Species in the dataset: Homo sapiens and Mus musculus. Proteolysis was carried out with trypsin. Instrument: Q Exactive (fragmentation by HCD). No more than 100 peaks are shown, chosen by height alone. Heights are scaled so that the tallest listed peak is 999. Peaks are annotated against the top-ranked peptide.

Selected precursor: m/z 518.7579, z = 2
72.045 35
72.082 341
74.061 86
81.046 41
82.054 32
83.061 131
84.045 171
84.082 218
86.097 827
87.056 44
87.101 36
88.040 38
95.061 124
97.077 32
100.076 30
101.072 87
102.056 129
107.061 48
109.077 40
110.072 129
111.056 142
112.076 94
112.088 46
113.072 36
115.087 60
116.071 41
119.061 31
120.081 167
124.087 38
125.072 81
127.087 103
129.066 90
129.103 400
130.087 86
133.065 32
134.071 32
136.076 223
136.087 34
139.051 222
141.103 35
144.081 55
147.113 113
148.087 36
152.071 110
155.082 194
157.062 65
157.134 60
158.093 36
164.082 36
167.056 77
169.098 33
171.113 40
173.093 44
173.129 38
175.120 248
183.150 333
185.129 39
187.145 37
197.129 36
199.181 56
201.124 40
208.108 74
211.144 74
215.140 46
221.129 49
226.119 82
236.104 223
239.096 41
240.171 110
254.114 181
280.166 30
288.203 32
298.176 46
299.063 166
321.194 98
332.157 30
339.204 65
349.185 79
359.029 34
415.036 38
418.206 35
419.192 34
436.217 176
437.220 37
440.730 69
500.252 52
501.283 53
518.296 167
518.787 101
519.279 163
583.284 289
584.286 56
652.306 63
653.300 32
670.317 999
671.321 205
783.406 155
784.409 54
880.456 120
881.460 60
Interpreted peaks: 175.120 (y1+ +R); 349.185 (y3+ +SS); 436.217 (y4+ +S); 583.284 (y5+ +F); 670.317 (y6+ +S); 783.406 (y7+ +I); 880.456 (y8+ +P); 440.730 (y8++); 157.062 (b2+ +(+42.01)-GG); 254.114 (b3+ +P); 158.093 (y1-NH3+); 332.157 (y3-NH3+); 418.206 (y4-H2O+); 419.192 (y4-NH3+); 652.306 (y6-H2O+); 139.051 (b2-H2O+); 236.104 (b3-H2O+); 72.045 (a1+); 129.066 (a2+); 226.119 (a3+); 127.087 (int. GP-CO); 155.082 (int. GP); 173.129 (int. IS-CO); 183.150 (int. PI-CO); 201.124 (int. IS); 211.144 (int. PI); 280.166 (int. PIS-H2O); 298.176 (int. PIS); 86.097 (Imm-L/I); 112.088 (Imm-R-NH3); 120.081 (Imm-F); 87.101 (Imm-L/I isotope); 437.220 (y4+ isotope); 584.286 (y5+ isotope); 671.321 (y6+ isotope); 784.409 (y7+ isotope); 881.460 (y8+ isotope)
Candidates:
1. (+42.01)-GGPISFSSSR (85%)
2. something unlisted (15%)
Chemical formula: C44H69N13O16 | Matched intensity: 52% | Cleavages seen: 7 of 9 | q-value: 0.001